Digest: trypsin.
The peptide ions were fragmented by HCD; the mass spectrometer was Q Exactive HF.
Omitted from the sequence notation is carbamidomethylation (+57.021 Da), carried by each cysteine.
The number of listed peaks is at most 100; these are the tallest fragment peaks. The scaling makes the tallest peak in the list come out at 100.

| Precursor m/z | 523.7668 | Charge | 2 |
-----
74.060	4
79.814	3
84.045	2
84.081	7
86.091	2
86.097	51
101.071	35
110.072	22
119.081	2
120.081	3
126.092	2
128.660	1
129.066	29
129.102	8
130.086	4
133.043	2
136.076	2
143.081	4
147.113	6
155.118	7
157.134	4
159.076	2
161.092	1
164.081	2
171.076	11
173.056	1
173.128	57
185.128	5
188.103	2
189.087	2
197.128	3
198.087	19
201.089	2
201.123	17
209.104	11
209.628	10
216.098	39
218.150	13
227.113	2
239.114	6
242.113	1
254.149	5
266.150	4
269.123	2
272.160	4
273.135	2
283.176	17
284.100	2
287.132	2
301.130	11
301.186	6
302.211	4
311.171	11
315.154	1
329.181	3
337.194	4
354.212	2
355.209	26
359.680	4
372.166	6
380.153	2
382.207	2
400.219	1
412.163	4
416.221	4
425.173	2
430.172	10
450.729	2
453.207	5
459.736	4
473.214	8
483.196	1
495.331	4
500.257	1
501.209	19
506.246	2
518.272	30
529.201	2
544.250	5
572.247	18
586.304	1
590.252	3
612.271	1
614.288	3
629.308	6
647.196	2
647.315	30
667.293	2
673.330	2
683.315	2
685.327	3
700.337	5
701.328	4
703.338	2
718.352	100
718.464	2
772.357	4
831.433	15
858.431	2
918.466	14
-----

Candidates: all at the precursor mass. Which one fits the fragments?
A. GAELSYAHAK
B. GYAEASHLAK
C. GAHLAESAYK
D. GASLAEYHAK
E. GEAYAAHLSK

D fits best. Matches among the b and y ions: 6 for A, 2 for B, 4 for C, 15 for D and 1 for E.

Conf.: 0.99
What each peak is: imm E-H2O 84.045, imm K-NH3 84.081, imm L/I 86.097, a2+ 101.071, imm H 110.072, b2+ 129.066, y1-H2O+ 129.102, y1-NH3+ 130.086, imm Y 136.076, y1+ 147.113, internal LA-CO 157.134, internal AS 159.076, internal LA 185.128, a3+ 188.103, b3-H2O+ 198.087, internal AE 201.089, y2-NH3+ 201.123, internal HA 209.104, b3+ 216.098, y2+ 218.150, internal ASL-H2O 254.149, internal ASL 272.160, internal YH-CO 273.135, internal YH 301.130, a4+ 301.186, b4-H2O+ 311.171, y5-H2O++ 315.154, b4+ 329.181, y3+ 355.209, y6++ 359.680, internal YHA 372.166, b5-H2O+ 382.207, b5+ 400.219, internal EYH-H2O 412.163, y7++ 416.221, internal EYH 430.172, y8-H2O++ 450.729, y8++ 459.736, internal AEYH 501.209, y4+ 518.272, y5-H2O+ 629.308, y5+ 647.315, y6-H2O+ 700.337, y6-NH3+ 701.328, y6+ 718.352, y7+ 831.433, y8+ 918.466